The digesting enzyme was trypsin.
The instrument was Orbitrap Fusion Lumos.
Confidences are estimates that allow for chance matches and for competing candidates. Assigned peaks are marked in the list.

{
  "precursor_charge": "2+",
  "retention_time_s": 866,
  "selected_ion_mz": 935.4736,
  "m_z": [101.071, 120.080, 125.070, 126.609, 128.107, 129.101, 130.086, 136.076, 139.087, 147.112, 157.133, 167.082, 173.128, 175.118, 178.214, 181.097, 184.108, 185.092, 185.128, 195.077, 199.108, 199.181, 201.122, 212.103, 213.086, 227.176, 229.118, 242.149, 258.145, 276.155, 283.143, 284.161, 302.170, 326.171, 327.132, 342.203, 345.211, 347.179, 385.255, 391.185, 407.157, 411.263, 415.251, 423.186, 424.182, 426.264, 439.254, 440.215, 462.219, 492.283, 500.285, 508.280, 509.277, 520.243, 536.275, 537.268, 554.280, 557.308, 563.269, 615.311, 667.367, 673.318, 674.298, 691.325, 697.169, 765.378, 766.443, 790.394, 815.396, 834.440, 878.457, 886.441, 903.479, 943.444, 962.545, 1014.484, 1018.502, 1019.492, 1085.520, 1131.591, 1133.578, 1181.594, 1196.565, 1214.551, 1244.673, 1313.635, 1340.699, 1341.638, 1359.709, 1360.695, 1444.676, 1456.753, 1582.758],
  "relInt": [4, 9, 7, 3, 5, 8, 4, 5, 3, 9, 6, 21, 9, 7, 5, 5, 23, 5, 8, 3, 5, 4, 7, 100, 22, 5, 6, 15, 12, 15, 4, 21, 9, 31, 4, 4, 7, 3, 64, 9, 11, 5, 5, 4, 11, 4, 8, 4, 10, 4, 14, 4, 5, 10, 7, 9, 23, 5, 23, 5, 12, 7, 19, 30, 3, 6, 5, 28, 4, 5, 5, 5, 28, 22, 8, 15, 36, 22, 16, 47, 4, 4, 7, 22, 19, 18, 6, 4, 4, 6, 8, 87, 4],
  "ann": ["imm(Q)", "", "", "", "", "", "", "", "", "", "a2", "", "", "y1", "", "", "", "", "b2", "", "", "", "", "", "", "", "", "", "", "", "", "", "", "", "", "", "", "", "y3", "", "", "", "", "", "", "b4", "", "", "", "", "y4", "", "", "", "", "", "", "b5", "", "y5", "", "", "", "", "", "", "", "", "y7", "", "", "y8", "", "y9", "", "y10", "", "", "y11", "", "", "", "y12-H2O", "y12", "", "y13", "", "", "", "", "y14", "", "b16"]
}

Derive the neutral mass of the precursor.
1868.933 Da; that is (m/z − 1.00728) times 2.

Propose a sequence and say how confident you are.
ALLQMVEAAGAAEDDPLR
How sure: 99%
Likely co-fragmented peptide: VTPNPDLLDLVQTADEK, 2+, precursor 934.48. Ions: y1 147.112, b2 201.122, y2 276.155, y3 391.185, y4 462.219, y5 563.269, y6 691.325, y7 790.394, y8 903.479, y9 1018.502, y10 1131.591, y11 1244.673, y13 1456.753